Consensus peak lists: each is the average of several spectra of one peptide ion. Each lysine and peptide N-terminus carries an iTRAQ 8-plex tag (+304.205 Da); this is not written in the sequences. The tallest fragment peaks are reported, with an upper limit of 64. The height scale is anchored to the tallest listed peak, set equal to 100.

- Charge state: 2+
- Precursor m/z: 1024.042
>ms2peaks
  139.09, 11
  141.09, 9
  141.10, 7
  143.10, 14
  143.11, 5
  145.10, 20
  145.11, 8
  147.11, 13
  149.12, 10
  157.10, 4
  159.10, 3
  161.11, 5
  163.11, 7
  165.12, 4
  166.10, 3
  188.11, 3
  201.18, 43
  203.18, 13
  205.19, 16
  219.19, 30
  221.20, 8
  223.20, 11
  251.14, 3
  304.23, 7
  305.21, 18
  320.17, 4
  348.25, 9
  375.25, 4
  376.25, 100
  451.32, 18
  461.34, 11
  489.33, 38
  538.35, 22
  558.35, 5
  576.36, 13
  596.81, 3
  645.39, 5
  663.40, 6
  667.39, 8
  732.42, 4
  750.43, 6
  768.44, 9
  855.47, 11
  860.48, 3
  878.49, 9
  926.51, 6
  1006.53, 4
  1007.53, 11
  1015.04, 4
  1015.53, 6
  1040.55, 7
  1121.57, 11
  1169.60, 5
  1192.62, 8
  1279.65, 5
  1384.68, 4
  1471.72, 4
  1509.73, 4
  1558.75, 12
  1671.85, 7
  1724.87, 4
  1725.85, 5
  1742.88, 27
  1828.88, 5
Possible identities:
- AISSSQENASTESK, confident, 99%
Calculated mass: 2046.0691 Da; Intensity explained: 55%; Species: Escherichia coli; Residues whose order the peaks leave open: none
Annotation:
  451.32 y1 +K
  538.35 y2 +S
  667.39 y3 +E
  768.44 y4 +T
  855.47 y5 +S
  926.51 y6 +A
  1040.55 y7 +N
  1169.60 y8 +E
  1384.68 y10 +SQ
  1471.72 y11 +S
  1558.75 y12 +S
  1671.85 y13 +I
  376.25 b1 +A
  489.33 b2 +I
  576.36 b3 +S
  663.40 b4 +S
  750.43 b5 +S
  878.49 b6 +Q
  1007.53 b7 +E
  1121.57 b8 +N
  1192.62 b9 +A
  1279.65 b10 +S
  1509.73 b12 +TE
  558.35 b3-H2O
  645.39 b4-H2O
  732.42 b5-H2O
  860.48 b6-H2O
  348.25 a1
  461.34 a2
  1015.04 parent-H2O²⁺
  1015.53 parent-NH3²⁺
  305.21 cleaved tag

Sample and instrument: The sample is from Escherichia coli. These are HCD spectra.